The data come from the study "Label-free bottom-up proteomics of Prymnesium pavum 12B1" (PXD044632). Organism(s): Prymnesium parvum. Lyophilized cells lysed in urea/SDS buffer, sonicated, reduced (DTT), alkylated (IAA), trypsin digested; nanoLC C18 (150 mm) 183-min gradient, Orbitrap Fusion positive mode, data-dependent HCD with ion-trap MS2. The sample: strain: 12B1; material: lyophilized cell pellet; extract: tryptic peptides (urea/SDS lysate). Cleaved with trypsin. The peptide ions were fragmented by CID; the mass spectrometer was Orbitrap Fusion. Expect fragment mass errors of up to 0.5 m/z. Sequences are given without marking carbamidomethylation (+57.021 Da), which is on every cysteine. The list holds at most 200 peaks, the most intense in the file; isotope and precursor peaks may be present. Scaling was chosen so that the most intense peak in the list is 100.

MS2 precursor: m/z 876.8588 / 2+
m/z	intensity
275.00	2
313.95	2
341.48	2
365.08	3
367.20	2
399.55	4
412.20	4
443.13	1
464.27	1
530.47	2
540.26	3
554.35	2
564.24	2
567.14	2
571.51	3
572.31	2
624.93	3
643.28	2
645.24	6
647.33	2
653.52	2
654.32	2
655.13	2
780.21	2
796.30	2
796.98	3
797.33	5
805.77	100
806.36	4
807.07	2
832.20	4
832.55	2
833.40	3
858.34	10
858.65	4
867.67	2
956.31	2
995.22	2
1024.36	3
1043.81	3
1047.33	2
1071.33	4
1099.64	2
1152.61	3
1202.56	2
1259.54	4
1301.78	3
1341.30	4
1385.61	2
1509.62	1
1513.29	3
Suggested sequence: AAPPDDDDDGGEADAPPK
Match confidence: secure
Other possibilities: none close
Mods: none
Calculated mass: 1751.7122 Da
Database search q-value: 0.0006
From protein: NAD(P)(+)--arginine ADP-ribosyltransferase (AB1Y20_016448, A0AB34IFX3)
Location: 20-37
Taxon: Prymnesium parvum
Observed mass: 1751.703 Da
Residues whose order the peaks leave open: P4-D6, D9-D14, A15-K18
What each peak is: y16++ at 805.77; b8 at 797.33; y4 at 412.20; y11 at 1071.33; b14 at 1341.30; y15 at 1513.29; b6 at 567.14; precursor-H2O++ at 867.67